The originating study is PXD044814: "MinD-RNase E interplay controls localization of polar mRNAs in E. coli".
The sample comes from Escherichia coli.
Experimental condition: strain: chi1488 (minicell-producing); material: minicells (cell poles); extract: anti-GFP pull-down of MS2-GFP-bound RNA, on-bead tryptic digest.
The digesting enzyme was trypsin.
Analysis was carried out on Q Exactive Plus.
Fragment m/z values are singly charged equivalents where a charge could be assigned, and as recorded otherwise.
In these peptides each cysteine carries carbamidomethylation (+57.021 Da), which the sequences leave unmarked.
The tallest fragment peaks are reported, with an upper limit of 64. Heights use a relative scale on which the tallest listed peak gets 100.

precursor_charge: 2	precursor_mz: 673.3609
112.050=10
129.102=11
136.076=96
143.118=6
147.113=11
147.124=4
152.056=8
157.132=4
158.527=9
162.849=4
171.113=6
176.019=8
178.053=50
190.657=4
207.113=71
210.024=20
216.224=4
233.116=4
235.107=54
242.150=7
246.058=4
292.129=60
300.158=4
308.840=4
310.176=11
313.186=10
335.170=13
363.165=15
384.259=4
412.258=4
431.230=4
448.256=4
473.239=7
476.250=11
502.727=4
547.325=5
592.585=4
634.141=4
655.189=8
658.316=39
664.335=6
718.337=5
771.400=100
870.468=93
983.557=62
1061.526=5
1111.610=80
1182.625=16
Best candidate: YAGALVLGQYYK (99%)
Modifications: none; Molecular formula: C65H96N14O17; Monoisotopic mass: 1344.7078 Da; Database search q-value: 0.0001; Protein's organism: Escherichia coli; Measured neutral mass: 1344.707 Da; Stretches of unproven order: Y1-A2, G8-Q9
Peaks accounted for: {"147.113": "y1", "310.176": "y2", "473.239": "y3", "658.316": "y5", "771.400": "y6", "870.468": "y7", "983.557": "y8", "1111.610": "y10", "235.107": "b2", "292.129": "b3", "363.165": "b4", "476.250": "b5", "129.102": "y1-H2O", "207.113": "a2", "335.170": "a4", "448.256": "a5", "143.118": "int. LG-CO", "171.113": "int. LG", "242.150": "int. GAL", "313.186": "int. AGAL", "136.076": "Y immonium"}